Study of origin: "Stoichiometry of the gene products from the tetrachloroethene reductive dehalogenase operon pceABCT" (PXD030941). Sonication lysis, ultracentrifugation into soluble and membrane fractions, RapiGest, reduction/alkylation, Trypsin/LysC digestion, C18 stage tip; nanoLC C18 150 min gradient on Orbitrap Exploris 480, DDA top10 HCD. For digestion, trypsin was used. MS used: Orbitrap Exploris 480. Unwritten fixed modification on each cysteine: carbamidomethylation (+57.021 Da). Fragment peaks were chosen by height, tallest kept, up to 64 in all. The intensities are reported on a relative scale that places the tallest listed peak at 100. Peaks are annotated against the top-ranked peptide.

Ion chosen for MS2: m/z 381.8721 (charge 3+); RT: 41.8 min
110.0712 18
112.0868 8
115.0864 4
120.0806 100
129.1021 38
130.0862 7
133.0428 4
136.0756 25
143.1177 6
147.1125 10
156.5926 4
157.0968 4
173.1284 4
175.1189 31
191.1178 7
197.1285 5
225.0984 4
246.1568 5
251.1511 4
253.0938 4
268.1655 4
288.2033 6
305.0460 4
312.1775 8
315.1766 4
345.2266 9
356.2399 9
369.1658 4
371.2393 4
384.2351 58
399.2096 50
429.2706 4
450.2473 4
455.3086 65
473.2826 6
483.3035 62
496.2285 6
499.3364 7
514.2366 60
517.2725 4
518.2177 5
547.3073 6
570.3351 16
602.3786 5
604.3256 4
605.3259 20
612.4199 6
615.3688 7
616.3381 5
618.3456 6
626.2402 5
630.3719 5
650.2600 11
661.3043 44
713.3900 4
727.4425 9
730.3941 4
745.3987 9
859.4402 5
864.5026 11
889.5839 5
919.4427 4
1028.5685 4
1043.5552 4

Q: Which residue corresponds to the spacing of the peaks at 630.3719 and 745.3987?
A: The separation is 115.0268, consistent with aspartate (D) at residue mass 115.0269.

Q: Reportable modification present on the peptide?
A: No modification to report.

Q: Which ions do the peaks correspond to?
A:
175.1189 → y1 +R
312.1775 → y2 +H
156.5926 → y2++
399.2096 → y3 +S
514.2366 → y4 +D
661.3043 → y5 +F
384.2351 → b4
483.3035 → b5 +V
630.3719 → b6 +F
745.3987 → b7 +D
496.2285 → y4-H2O
356.2399 → a4
455.3086 → a5
602.3786 → a6
129.1021 → GV-CO internal
157.0968 → GV internal
225.0984 → SH internal
110.0712 → Imm-H
112.0868 → Imm-R-NH3
120.0806 → Imm-F

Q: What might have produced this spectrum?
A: RLGGVFDSHR (0.99)

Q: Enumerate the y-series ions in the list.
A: y1, y2, y3, y4 and y5.

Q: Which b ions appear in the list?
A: b4, b5, b6 and b7.